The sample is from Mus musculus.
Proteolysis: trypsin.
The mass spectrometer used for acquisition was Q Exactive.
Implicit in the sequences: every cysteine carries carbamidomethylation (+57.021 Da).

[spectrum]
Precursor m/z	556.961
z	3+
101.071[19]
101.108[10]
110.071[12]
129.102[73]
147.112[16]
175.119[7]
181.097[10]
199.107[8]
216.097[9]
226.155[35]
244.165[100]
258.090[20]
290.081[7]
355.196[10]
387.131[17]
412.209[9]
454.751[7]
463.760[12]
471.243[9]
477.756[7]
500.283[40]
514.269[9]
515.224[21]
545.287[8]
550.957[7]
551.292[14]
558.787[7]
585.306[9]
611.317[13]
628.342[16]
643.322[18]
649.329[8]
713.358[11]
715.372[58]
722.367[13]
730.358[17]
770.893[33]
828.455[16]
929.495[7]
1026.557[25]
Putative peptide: KPCEKPTLSQGAQPK (0.99)
Modified residues: only the fixed ones
Formula: C71H121N21O23S
Intensity explained: 88%
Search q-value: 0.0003
Protein match: Anillin (Anln, Q8K298)
Location: 326-340
Species: Mus musculus
Precursor neutral mass: 1667.861 Da
Peak annotations: imm. Q 101.071, a1 101.108, y1-H2O 129.102, y1 147.112, internal PT-H2O 181.097, internal PT 199.107, internal SQ 216.097, b2 226.155, y2 244.165, internal PC 258.090, internal CE 290.081, y3-NH3 355.196, internal PCE 387.131, b7-H2O 2+ 412.209, b8 2+ 477.756, y5 500.283, b4 515.224, parent-H2O 3+ 550.957, parent-H2O 3+ M+1 551.292, b10 2+ 585.306, y6-NH3 611.317, y6 628.342, b5 643.322, b12 2+ 649.329, b13 2+ 713.358, y7 715.372, y13 2+ 722.367, y14 2+ 770.893, y8 828.455, y9 929.495, y10 1026.557